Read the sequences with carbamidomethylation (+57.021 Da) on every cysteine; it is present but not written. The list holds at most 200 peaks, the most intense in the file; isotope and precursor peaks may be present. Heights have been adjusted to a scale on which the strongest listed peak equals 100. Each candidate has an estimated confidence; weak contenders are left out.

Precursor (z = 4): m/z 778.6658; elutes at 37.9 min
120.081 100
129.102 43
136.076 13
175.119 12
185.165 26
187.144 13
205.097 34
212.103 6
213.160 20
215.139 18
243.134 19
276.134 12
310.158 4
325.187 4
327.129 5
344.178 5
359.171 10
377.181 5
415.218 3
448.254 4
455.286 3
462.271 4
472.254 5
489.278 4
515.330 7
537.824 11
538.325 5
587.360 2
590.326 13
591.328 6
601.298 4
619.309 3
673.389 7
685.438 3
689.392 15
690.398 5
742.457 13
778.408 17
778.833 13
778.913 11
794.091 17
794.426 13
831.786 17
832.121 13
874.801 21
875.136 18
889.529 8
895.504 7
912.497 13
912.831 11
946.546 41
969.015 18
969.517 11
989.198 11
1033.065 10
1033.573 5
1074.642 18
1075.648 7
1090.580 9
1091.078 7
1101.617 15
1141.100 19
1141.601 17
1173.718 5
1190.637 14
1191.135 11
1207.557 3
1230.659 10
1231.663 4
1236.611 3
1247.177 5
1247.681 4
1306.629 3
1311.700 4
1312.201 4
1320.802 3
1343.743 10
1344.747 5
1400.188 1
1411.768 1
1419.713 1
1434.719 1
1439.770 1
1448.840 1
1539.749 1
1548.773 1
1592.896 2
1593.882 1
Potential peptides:
1. FGATLEIVTDKSQEGSQFVKGFGGIGGILR, 99%
Chemical formula: C140H223N37O43
Precursor error: -1.9 ppm
Share of listed intensity explained: 72%
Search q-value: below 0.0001
Source protein: Eukaryotic peptide chain release factor subunit 1 (ETF1, P62495)
Residues: 385-414
Ion assignments: 120.08 (F immonium), 175.12 (y1), 185.17 (internal IV-CO), 187.14 (internal TL-CO), 205.10 (b2), 213.16 (internal IV), 215.14 (internal TL), 243.13 (internal LE), 276.13 (b3), 359.17 (b4-H2O), 377.18 (b4), 415.22 (internal ATLE), 455.29 (internal LEIV), 472.25 (b5-H2O), 515.33 (y5), 537.82 (y11^2), 538.33 (y11^2 13C), 587.36 (y12^2), 601.30 (b6-H2O), 619.31 (b6), 685.44 (y7), 742.46 (y8), 794.09 (y23^3), 794.43 (y23^3 13C), 831.79 (y24^3), 832.12 (y24^3 13C), 874.80 (y25^3), 875.14 (y25^3 13C), 889.53 (y9), 912.50 (y26^3), 912.83 (y26^3 13C), 946.55 (y10), 969.02 (y19^2), 969.52 (y19^2 13C), 1033.07 (y20^2), 1033.57 (y20^2 13C), 1074.64 (y11), 1075.65 (y11 13C), 1090.58 (y21^2), 1091.08 (y21^2 13C), 1141.10 (y22^2), 1141.60 (y22^2 13C), 1173.72 (y12), 1190.64 (y23^2), 1191.14 (y23^2 13C), 1247.18 (y24^2), 1247.68 (y24^2 13C), 1311.70 (y25^2), 1312.20 (y25^2 13C), 1448.84 (y14), 1592.90 (y16)

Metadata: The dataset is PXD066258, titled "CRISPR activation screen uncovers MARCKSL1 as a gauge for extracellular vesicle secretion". The material is from Homo sapiens. The proteins were cleaved with trypsin. The fragments were produced by HCD.